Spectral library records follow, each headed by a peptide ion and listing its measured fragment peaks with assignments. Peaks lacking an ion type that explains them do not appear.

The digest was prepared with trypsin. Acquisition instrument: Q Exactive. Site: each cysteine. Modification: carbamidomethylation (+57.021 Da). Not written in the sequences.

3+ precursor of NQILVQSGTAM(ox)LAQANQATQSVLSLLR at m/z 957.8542
m=243.109;h=1.000 [b2+] m=356.194;h=0.656 [b3+] m=1087.644;h=0.394 [y10+] m=1016.613;h=0.377 [y9+] m=1329.756;h=0.315 [y12+]
m=787.504;h=0.254 [y7+] m=469.280;h=0.254 [b4+] m=226.083;h=0.244 [b2-NH3+] m=488.321;h=0.221 [y4+] m=601.408;h=0.219 [y5+]
m=175.120;h=0.218 [y1+] m=1215.699;h=0.145 [y11+] m=1400.788;h=0.132 [y13+] m=700.472;h=0.130 [y6+] m=915.559;h=0.123 [y8+]
m=1528.830;h=0.109 [y14+] m=401.286;h=0.099 [y3+] m=200.103;h=0.095 [internal-AQ] m=568.344;h=0.095 [b5+] m=288.204;h=0.094 [y2+]
m=339.167;h=0.093 [b3-NH3+] m=101.071;h=0.079 [imm Q] m=1599.869;h=0.049 [y15+] m=1312.722;h=0.047 [y12-NH3+] m=314.146;h=0.040 [internal-QAN]
m=228.135;h=0.036 [internal-VQ] m=227.177;h=0.034 [internal-IL] m=551.322;h=0.033 [b5-NH3+] m=1511.799;h=0.032 [y14-NH3+] m=199.181;h=0.031 [internal-IL-CO]
m=452.249;h=0.031 [b4-NH3+] m=219.080;h=0.030 [internal-AM(ox)]
Probability correct: 0.99

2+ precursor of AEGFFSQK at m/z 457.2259
m=120.081;h=1.000 [imm F] m=173.092;h=0.898 [a2+] m=102.056;h=0.571 [imm E] m=362.203;h=0.328 [y3+] m=129.102;h=0.276 [y1-H2O+]
m=177.102;h=0.191 [internal-GF-CO] m=101.071;h=0.178 [imm Q] m=201.088;h=0.142 [b2+] m=509.273;h=0.136 [y4+] m=713.361;h=0.131 [y6+]
m=147.113;h=0.126 [y1+] m=205.098;h=0.121 [internal-GF] m=130.086;h=0.117 [y1-NH3+] m=258.145;h=0.111 [y2-NH3+] m=257.160;h=0.093 [y2-H2O+]
m=275.172;h=0.074 [y2+] m=258.108;h=0.073 [b3+] m=216.096;h=0.072 [internal-SQ]
Probability correct: 0.99